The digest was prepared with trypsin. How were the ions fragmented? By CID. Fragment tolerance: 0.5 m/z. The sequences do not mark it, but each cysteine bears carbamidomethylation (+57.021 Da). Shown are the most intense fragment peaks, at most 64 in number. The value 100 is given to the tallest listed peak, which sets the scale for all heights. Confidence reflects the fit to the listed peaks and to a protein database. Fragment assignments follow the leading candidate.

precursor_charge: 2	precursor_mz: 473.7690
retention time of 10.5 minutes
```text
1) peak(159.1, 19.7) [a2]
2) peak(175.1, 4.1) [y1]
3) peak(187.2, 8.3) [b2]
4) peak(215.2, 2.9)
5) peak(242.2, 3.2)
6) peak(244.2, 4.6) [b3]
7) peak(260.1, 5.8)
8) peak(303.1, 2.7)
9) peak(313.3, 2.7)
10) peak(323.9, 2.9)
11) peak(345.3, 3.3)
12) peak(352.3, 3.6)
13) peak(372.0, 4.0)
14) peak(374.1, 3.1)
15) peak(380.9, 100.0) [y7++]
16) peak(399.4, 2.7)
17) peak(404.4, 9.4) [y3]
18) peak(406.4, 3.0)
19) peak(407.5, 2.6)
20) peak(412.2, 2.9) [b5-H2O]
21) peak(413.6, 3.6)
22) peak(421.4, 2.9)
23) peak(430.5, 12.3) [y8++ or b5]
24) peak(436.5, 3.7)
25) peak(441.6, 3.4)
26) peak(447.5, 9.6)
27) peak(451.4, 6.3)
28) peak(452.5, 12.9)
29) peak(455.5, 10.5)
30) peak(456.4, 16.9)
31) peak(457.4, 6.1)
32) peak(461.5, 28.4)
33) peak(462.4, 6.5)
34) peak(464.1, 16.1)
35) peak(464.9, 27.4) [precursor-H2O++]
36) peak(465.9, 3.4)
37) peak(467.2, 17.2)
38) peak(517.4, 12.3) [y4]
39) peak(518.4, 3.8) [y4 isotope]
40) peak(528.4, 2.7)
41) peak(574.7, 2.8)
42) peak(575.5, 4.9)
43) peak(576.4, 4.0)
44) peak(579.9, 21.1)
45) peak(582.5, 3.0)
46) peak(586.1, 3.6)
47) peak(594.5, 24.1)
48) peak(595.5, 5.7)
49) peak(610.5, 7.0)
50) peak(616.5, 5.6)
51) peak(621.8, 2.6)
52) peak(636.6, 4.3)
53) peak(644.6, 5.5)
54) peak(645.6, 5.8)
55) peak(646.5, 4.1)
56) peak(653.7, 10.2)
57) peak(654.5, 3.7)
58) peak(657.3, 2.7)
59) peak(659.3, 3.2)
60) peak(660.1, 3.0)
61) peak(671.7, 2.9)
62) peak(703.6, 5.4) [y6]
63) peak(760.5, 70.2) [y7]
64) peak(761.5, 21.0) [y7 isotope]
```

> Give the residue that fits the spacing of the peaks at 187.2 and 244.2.
The gap is 57.0, which matches glycine (G), residue mass 57.0.

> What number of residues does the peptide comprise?
Number of residues: 9.

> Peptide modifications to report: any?
None to report.

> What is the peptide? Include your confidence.
SVGGEITKR
Confidence: near certain

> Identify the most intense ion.
m/z 380.9 is labelled y7++, which refers to the last 7 residues (GGEITKR), charge 2+.

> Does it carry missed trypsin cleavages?
1, located after K8.